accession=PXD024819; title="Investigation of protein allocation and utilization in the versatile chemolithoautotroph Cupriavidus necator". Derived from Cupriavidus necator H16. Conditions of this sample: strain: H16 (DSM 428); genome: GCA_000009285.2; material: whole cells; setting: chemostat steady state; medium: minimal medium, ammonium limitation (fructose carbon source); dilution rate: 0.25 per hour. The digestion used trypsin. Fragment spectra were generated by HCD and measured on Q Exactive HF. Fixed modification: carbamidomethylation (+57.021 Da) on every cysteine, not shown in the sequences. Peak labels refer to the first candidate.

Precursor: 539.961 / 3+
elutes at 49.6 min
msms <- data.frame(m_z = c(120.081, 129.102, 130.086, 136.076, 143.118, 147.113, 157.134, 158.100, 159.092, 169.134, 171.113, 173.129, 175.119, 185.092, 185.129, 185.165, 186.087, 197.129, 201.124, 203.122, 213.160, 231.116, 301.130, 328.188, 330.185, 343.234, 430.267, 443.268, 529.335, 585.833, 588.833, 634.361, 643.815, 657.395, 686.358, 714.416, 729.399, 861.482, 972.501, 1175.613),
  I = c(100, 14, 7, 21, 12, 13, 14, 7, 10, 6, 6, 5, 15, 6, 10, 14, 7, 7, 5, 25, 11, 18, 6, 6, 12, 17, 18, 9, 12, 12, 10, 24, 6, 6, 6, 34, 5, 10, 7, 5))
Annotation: 120.081 immonium F | 129.102 y1-H2O+ | 130.086 y1-NH3+ | 147.113 y1+ | 157.134 internal-IA-CO | 169.134 internal-PV-CO | 185.092 internal-SP | 185.129 internal-IA | 185.165 internal-VI-CO | 186.087 internal-GQ | 197.129 internal-PV | 203.122 a2+ | 213.160 internal-VI | 231.116 b2+ | 330.185 b3+ | 343.234 y3+ | 430.267 y4+ | 443.268 b4+ | 529.335 y5+ | 657.395 y6+ | 686.358 b7+ | 714.416 y7+ | 861.482 y8+ | 1175.613 y12+
Sequence: MVVIAGDAFGQVSPVK (99%)
Modified residues: none
Molecular formula: C73H120N18O21S
Matched intensity: 71%
Species: Cupriavidus necator
Observed mass: 1616.861 Da
Residues the ladder does not order: M1-V2, A5-D7, P14-V15